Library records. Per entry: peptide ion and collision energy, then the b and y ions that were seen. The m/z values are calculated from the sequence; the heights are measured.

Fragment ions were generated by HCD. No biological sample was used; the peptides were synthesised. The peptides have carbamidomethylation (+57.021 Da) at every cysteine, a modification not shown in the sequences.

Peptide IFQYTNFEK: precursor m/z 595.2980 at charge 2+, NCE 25
(147.113 7) (y1)
(261.160 69) (b2)
(276.155 5) (y2)
(389.218 29) (b3)
(423.224 6) (y3)
(465.222 21) (y7++)
(537.267 11) (y4)
(538.756 32) (y8++)
(552.282 3) (b4)
(638.314 28) (y5)
(801.378 77) (y6)
(929.436 100) (y7)
(1076.505 28) (y8)

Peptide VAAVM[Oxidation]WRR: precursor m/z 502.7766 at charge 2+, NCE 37
(171.113 50) (b2)
(175.119 100) (y1)
(242.150 43) (b3)
(341.218 5) (b4)
(382.205 3) (y5++)
(417.724 4) (y6++)
(453.242 7) (y7++)
(517.299 7) (y3)
(763.403 7) (y5)
(830.434 3) (b7)

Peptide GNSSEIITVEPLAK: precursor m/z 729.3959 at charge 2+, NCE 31
(147.113 9) (y1)
(172.072 20) (b2)
(218.150 16) (y2)
(259.104 11) (b3)
(331.234 3) (y3)
(346.136 2) (b4)
(428.287 100) (y4)
(475.178 4) (b5)
(557.329 23) (y5)
(588.262 7) (b6)
(656.398 20) (y6)
(701.346 2) (b7)
(757.445 73) (y7)
(870.529 82) (y8)
(983.614 37) (y9)
(1112.656 17) (y10)
(1199.688 10) (y11)
(1286.720 6) (y12)

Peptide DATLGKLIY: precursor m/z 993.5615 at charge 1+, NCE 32
(187.071 8) (b2)
(288.119 62) (b3)
(295.165 2) (y2)
(401.203 16) (b4)
(458.225 26) (b5)
(536.344 9) (y4)
(586.320 17) (b6)
(593.366 8) (y5)
(699.404 100) (b7)
(706.450 2) (y6)
(812.488 22) (b8)

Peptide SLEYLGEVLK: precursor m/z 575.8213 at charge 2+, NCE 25
(147.113 6) (y1)
(201.123 70) (b2)
(260.197 4) (y2)
(329.710 3) (y6++)
(330.166 30) (b3)
(359.265 6) (y3)
(475.763 3) (y8++)
(488.308 3) (y4)
(493.229 10) (b4)
(532.305 4) (y9++)
(545.329 49) (y5)
(606.313 5) (b5)
(658.413 36) (y6)
(821.477 64) (y7)
(891.446 2) (b8)
(950.519 100) (y8)

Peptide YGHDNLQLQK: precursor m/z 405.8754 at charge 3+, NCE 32
(147.113 70) (y1)
(194.631 2) (y3++)
(221.092 1) (b2)
(237.093 6) (b4++)
(275.171 48) (y2)
(294.114 12) (b5++)
(350.656 17) (b6++)
(358.151 38) (b3)
(388.255 87) (y3)
(414.685 2) (b7++)
(471.227 4) (b8++)
(473.178 55) (b4)
(516.314 33) (y4)
(526.778 7) (y9++)
(587.221 100) (b5)
(629.398 5) (y5)
(700.305 38) (b6)
(743.441 2) (y6)
(828.363 9) (b7)
(858.468 7) (y7)

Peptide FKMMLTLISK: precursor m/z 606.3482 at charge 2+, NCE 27
(147.113 6) (y1)
(234.145 13) (y2)
(276.171 40) (b2)
(347.229 5) (y3)
(407.211 12) (b3)
(532.814 23) (y9++)
(538.252 1) (b4)
(561.361 8) (y5)
(651.336 6) (b5)
(674.445 9) (y6)
(805.485 30) (y7)
(865.467 2) (b7)
(936.526 100) (y8)
(978.552 5) (b8)

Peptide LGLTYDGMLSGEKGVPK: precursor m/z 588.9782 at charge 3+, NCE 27
(147.113 16) (y1)
(171.113 25) (b2)
(244.166 34) (y2)
(284.197 12) (b3)
(385.245 5) (b4)
(400.255 3) (y4)
(401.227 5) (y8++)
(457.769 3) (y9++)
(523.289 5) (y10++)
(528.350 4) (y5)
(551.800 18) (y11++)
(609.313 30) (y12++)
(683.340 3) (b13++)
(690.845 60) (y13++)
(714.414 5) (y7)
(741.369 100) (y14++)
(797.911 31) (y15++)
(801.446 16) (y8)
(809.911 2) (b16++)
(826.422 81) (y16++)
(914.531 8) (y9)
(1102.593 4) (y11)
(1217.620 7) (y12)

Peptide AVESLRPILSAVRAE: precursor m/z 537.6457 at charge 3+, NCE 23
(148.060 2) (y1)
(171.113 17) (b2)
(300.155 3) (b3)
(316.672 2) (y6++)
(373.214 1) (y7++)
(433.758 1) (b8++)
(474.267 4) (y4)
(478.282 1) (y9++)
(490.300 3) (b9++)
(533.816 1) (b10++)
(545.304 3) (y5)
(556.333 4) (y10++)
(612.875 5) (y11++)
(632.336 9) (y6)
(656.391 26) (y12++)
(720.912 100) (y13++)
(745.420 2) (y7)
(770.446 1) (y14++)
(866.509 3) (b8)
(979.594 2) (b9)